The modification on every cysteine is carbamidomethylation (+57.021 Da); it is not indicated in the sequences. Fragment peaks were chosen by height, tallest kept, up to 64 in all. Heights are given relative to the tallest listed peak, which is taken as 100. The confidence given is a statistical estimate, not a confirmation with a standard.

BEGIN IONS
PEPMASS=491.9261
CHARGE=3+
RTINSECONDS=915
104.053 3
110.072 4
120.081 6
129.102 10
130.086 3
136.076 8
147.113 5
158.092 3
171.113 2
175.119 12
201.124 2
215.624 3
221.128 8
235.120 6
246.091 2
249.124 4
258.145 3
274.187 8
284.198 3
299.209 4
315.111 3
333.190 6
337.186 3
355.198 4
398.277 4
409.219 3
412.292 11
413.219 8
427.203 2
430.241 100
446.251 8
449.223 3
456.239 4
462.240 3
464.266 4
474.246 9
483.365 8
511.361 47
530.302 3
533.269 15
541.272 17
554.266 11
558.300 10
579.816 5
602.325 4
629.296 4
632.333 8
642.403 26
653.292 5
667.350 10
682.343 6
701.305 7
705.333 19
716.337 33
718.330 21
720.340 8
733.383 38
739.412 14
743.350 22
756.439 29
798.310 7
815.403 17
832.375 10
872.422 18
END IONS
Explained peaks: 175.12: y1 +R | 333.19: y3 +SA | 430.24: y4 +P | 215.62: y4²⁺ | 558.30: y5 +Q | 718.33: y6 +C | 832.38: y7 +N | 299.21: b3 +KGI | 412.29: b4 +L | 511.36: b5 +V | 642.40: b6 +M | 756.44: b7 +N | 158.09: y1-NH3 | 413.22: y4-NH3 | 541.27: y5-NH3 | 701.31: y6-NH3 | 739.41: b7-NH3 | 483.37: a5 | 171.11: int. GI | 246.09: int. MN | 284.20: int. GIL | 104.05: imm M
Peptide matches:
1) KGILVMNCQPSAR: 99%
Molecular formula: C61H108N20O18S2 | Calculated monoisotopic mass: 1472.7592 Da | Explained intensity: 50% | Source protein: MTHFR SAM-binding regulatory domain-containing protein (PPAR00522_LOCUS14581, A0A7S0YJX9) | Residues: 471-483 | Observed mass: 1472.756 Da | Order taken from the database: K1-I3, S11-A12

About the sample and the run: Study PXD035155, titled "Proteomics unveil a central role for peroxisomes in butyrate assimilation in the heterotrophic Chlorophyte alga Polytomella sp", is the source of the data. The sample derives from Polytomella sp. SAG 198.80. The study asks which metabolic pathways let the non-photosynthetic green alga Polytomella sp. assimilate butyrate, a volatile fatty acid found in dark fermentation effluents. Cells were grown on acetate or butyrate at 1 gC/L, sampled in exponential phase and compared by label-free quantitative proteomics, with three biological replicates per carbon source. Sample details: strain: SAG 198.80; material: cells; medium: HBP medium with butyrate (1 gC/L); time: exponential growth phase. Digestion was done with trypsin. The instrument used was Q Exactive HF.